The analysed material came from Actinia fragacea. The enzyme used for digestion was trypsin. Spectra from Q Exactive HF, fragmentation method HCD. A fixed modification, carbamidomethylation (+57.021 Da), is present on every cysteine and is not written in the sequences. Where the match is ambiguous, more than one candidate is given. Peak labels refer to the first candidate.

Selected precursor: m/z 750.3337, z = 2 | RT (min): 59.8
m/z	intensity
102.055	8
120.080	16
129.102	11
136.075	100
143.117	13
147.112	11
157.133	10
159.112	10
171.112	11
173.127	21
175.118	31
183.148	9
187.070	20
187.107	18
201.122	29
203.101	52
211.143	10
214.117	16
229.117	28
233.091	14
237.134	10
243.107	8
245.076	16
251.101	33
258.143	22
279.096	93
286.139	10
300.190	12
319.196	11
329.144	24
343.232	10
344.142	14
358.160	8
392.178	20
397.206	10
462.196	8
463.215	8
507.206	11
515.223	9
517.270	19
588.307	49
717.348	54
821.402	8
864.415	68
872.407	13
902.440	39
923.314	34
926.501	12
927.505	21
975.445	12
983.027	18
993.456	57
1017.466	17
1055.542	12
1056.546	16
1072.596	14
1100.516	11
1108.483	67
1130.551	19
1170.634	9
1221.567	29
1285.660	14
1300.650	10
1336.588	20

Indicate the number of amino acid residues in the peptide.
Number of residues: 12.

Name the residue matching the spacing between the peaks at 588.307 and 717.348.
A difference of 129.041 is observed; it matches glutamate (E), residue mass 129.043.

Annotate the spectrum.
102.055 [imm. E], 120.080 [imm. F], 136.075 [imm. Y], 175.118 [y1], 201.122 [internal-DL-CO], 229.117 [internal-DL], 245.076 [internal-DE], 251.101 [a2], 279.096 [b2], 344.142 [internal-DLD], 358.160 [internal-LDE], 392.178 [b3], 462.196 [internal-FEAN], 507.206 [b4], 517.270 [y4], 588.307 [y5], 717.348 [y6], 864.415 [y7], 975.445 [y8-H2O], 993.456 [y8], 1108.483 [y9], 1221.567 [y10], 1336.588 [y11]

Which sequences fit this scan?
{"YDLDEFEANLDR": "high"}

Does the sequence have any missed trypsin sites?
None were missed.